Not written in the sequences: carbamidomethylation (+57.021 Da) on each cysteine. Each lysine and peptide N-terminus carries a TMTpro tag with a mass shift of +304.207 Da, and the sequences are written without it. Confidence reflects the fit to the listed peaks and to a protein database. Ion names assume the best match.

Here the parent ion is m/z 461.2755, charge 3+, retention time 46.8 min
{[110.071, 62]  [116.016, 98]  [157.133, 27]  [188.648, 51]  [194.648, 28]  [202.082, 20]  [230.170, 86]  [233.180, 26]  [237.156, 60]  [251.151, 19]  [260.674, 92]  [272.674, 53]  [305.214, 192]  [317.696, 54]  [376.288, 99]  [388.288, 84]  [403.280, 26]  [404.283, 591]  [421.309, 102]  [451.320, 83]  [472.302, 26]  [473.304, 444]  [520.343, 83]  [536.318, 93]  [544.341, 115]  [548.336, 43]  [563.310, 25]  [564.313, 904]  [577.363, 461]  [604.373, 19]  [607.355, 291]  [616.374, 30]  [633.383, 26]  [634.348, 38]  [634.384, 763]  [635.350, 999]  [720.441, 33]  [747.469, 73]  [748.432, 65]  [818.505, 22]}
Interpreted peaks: 260.674 = y2^2+; 305.214 = whole tag; 317.696 = y4^2+; 376.288 = a1; 404.283 = b1; 451.320 = y1; 520.343 = y2; 536.318 = a2; 564.313 = b2; 577.363 = y3; 607.355 = a3; 616.374 = y4-H2O; 634.384 = y4; 635.350 = b3; 720.441 = a4; 747.469 = y5; 748.432 = b4; 818.505 = y6
Best candidate: VCALGGS[Dehydrated]K
Confidence: 0.90
Close rivals: none
Modified residues: dehydration on S7
Chemical formula: C48[13C]14H106N12[15N]4O16S
Precursor mass error: +0.2 ppm
Share of listed intensity explained: 77%
Backbone bonds with an ion: 7 of 7
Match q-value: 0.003
Source protein: WD repeat-containing protein 1 (Wdr1, Q5RKI0)
Taxon: Rattus norvegicus
Measured neutral mass: 1380.805 Da
Stretches of unproven order: none

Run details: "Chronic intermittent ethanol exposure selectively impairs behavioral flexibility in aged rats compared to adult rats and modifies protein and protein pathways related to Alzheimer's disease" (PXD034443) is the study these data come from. The origin of the sample is Rattus norvegicus. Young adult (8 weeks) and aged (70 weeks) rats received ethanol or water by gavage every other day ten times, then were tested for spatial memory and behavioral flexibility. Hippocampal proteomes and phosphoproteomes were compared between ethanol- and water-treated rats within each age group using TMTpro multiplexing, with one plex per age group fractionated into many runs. Sample conditions: material: hippocampus; time: young adult (8 weeks old at start); tmt mix: ethanol gavage and water gavage rats; fraction: 14. The proteins underwent trypsin digestion. Run on Q Exactive HF.